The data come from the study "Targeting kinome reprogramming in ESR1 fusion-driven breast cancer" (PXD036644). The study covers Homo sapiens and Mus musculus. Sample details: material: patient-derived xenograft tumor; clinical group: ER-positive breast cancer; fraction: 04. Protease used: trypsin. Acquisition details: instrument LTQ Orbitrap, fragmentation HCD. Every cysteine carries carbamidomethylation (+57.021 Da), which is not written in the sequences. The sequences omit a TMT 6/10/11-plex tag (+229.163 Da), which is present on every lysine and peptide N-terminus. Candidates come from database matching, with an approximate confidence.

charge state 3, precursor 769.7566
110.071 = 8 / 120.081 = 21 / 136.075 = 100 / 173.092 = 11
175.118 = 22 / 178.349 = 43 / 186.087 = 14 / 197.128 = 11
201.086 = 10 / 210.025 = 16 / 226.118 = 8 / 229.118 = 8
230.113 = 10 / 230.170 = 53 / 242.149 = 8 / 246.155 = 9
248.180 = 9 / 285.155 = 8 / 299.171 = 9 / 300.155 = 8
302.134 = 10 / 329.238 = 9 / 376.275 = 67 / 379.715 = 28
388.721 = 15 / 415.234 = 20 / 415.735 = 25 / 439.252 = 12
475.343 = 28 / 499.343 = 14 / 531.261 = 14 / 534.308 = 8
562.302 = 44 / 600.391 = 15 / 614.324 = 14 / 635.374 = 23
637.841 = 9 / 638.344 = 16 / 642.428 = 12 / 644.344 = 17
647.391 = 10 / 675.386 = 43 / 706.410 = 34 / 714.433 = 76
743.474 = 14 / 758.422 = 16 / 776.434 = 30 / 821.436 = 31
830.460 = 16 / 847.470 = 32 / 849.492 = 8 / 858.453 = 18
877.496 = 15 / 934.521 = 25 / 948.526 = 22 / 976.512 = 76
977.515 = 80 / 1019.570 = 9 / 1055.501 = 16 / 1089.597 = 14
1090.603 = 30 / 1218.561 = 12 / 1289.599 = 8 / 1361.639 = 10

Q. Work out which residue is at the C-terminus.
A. Lysine, symbol K.

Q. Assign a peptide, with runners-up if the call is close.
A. SGSTITAEIQGVIDACVK, 0.99

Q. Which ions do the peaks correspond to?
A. 376.28 is y1+ +K, 475.34 is y2+ +V, 635.37 is y3+ +C, 706.41 is y4+ +A, 821.44 is y5+ +D, 934.52 is y6+ +I, 1090.60 is y8+ +GV, 562.30 is b4+, 675.39 is b5+ +I, 776.43 is b6+ +T, 847.47 is b7+ +A, 976.51 is b8+ +E, 1089.60 is b9+ +I, 758.42 is b6-H2O+, 534.31 is a4+, 647.39 is a5+, 285.16 is internal-QGV, 299.17 is internal-IQG, 300.16 is internal-IDA, 302.13 is internal-TAE, 230.17 is whole tag, 977.52 is b8+ iso1

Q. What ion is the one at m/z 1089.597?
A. At m/z 1089.597 the ion is b9+, which denotes the first 9 residues (SGSTITAEI), charge 1+.

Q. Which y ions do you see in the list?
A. y1, y2, y3, y4, y5, y6 and y8.